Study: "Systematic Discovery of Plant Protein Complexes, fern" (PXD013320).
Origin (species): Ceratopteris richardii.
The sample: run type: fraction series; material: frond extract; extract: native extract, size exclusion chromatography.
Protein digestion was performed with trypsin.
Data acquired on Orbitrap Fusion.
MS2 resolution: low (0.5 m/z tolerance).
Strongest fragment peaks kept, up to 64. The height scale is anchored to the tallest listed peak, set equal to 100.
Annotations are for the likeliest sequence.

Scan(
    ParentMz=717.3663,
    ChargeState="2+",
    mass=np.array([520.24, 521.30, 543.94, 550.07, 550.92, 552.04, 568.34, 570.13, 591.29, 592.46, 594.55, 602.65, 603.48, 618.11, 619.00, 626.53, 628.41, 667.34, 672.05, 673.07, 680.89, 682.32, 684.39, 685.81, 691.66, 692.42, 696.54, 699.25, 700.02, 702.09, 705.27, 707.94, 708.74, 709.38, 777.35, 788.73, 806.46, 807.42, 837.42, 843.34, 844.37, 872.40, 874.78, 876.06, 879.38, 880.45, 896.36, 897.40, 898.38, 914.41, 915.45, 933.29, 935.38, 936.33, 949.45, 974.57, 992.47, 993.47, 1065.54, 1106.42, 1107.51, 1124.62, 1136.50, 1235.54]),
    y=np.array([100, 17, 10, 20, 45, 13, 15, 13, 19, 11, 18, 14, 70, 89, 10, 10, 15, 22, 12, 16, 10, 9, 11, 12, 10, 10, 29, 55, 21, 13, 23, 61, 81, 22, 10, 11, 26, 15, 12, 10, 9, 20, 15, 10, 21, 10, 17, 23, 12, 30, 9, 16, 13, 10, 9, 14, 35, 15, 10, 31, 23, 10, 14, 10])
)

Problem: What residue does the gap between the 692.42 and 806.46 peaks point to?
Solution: Between the peaks lies a gap of 114.04, matching asparagine (N), for which the residue mass is 114.04.

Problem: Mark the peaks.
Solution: y4 520.24, y4 isotope 521.30, y5 591.29, y11 2+ 603.48, y6 692.42, parent-H2O 2+ 708.74, y7 806.46, y7 isotope 807.42, b8 843.34, b9-H2O 896.36, b9-NH3 897.40, b9-NH3 isotope 898.38, b9 914.41, b9 isotope 915.45, y8 935.38, y9 992.47, y10 1106.42

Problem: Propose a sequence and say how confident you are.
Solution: IDVNGENTAPLYK
ID confidence: 99%

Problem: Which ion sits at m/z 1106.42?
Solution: Assignment for m/z 1106.42: y10, i.e. the last 10 residues (NGENTAPLYK), charge 1+.

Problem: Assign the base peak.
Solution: m/z 520.24 = y4; the last 4 residues (PLYK), charge 1+.

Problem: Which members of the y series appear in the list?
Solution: y4, y5, y6, y7, y8, y9, y10 and y11.